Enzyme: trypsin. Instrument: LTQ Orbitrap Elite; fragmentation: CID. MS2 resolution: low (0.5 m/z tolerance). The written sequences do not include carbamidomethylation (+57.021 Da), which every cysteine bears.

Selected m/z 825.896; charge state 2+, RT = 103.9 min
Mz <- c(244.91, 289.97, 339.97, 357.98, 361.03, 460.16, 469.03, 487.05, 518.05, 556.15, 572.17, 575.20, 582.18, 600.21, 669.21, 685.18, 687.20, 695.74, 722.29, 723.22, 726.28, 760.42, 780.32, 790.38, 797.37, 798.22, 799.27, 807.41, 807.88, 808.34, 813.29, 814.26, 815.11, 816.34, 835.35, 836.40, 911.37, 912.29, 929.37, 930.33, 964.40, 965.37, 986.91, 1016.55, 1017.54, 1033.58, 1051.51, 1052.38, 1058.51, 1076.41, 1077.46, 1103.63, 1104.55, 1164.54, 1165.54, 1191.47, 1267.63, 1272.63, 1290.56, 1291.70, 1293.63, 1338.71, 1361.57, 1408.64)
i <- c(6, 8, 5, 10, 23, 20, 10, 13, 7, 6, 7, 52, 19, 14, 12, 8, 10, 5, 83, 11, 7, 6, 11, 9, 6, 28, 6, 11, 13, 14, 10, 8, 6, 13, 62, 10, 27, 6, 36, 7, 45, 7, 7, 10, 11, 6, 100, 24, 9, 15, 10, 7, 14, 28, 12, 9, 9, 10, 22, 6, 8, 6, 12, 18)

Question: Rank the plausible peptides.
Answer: EIDELSEIFDVADR - 99%

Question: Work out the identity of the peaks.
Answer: y2 (289.97), y3 (361.03), y4 (460.16), y5 (575.20), y6 (722.29), y7 (835.35), y8 (964.40), y9 (1051.51), y10 (1164.54), y11 (1293.63), y12 (1408.64), b3 (357.98), b4 (487.05), b5 (600.21), b6 (687.20), b7 (816.34), b8 (929.37), b9 (1076.41), b10 (1191.47), b11 (1290.56), b12 (1361.57), y12-H2O²⁺ (695.74), b3-H2O (339.97), b4-H2O (469.03), b5-H2O (582.18), b6-H2O (669.21), b7-H2O (798.22), b8-H2O (911.37), b9-H2O (1058.51), a5 (572.17), y6 iso1 (723.22), y7 iso1 (836.40), b8-H2O iso1 (912.29), b8 iso1 (930.33), y8 iso1 (965.37), y9 iso1 (1052.38), b9 iso1 (1077.46), y10 iso1 (1165.54), b11 iso1 (1291.70)